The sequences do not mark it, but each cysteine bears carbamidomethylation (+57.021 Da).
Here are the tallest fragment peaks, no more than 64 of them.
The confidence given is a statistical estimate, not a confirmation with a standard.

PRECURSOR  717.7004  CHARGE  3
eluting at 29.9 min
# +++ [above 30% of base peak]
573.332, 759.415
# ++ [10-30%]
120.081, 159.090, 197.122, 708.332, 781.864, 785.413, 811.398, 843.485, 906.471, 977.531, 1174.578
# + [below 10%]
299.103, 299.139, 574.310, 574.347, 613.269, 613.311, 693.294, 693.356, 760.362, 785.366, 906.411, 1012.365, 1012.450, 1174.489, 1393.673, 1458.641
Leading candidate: SNNIKVEPYEAFWPSLTR (0.90)
Modified residues: none | Explained intensity: 54% | Cleavages seen: 5 of 17 | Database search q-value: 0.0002 | Stretches of unproven order: S1-E7, P8-E10, P14-R18
Fragment matches: 120.081: immonium F, 159.090: immonium W, 299.103: b3-NH3+, 573.332: y5+, 759.415: y6+, 785.413: b7+, 906.471: y7+, 977.531: y8+, 1174.578: b10+

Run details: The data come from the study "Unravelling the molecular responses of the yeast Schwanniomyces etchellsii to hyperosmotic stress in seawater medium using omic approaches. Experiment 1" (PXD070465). Cells lysed, protein cleaned on 1D SDS-PAGE gel, trypsin digestion; nanoLC C18, 45 min gradient, TripleTOF 6600plus in SWATH mode, spectral library from gel slices. Experimental condition: organism: Schwanniomyces etchellsii; strain: CECT 11406; material: yeast cells. The peptides result from digestion with trypsin. The peptides were measured on TripleTOF 6600+.